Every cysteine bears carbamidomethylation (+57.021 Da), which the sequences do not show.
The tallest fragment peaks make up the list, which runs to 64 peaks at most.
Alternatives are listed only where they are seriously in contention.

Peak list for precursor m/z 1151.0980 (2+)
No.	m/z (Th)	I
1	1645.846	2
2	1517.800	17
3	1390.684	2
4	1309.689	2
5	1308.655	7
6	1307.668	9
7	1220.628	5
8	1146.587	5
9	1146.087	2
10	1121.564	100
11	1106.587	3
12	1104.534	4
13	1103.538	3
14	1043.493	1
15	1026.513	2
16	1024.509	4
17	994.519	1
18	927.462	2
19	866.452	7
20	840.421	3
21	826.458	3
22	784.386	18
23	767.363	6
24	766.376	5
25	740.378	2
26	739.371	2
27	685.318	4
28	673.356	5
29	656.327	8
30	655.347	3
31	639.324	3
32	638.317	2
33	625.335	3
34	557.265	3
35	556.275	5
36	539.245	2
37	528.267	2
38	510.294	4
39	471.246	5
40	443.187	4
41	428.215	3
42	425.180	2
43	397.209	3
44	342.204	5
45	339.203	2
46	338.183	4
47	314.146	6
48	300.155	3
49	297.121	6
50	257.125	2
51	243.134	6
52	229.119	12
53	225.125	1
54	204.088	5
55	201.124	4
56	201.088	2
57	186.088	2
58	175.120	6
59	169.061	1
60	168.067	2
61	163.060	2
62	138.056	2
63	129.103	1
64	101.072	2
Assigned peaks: 101.072 -> imm. Q, 175.120 -> y1, 186.088 -> internal GQ, 201.124 -> a2, 225.125 -> internal EL-18, 229.119 -> b2, 243.134 -> internal EL, 257.125 -> internal QQ, 300.155 -> internal LEG, 314.146 -> internal GQQ, 338.183 -> y2, 339.203 -> internal QPI, 342.204 -> b3, 428.215 -> internal LEGQ, 443.187 -> internal EGQQ, 471.246 -> b4, 528.267 -> b5, 625.335 -> y5, 638.317 -> b6-18, 656.327 -> b6, 739.371 -> y6, 766.376 -> b7-18, 767.363 -> b7-17, 784.386 -> b7, 840.421 -> y7, 927.462 -> y8, 994.519 -> b9, 1024.509 -> y9, 1103.538 -> y10-18, 1104.534 -> y10-17, 1121.564 -> y10, 1220.628 -> y11, 1307.668 -> y12, 1517.800 -> y14, 1645.846 -> y15
Match: VELEGQQPISVPPSTNSTVYR
ID confidence: 0.99
Mods: none
Molecular formula: C100H161N27O35
Intensity explained: 74%
Protein match: Delta-1-pyrroline-5-carboxylate dehydrogenase, mitochondrial (ALDH4A1, P30038)
Residues the ladder does not order: V1-E2, P8-I9, S17-V19

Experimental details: Sample origin: Homo sapiens. Recorded for this sample: method: Q Exactive, LC-MS/MS. Which fragmentation method? HCD.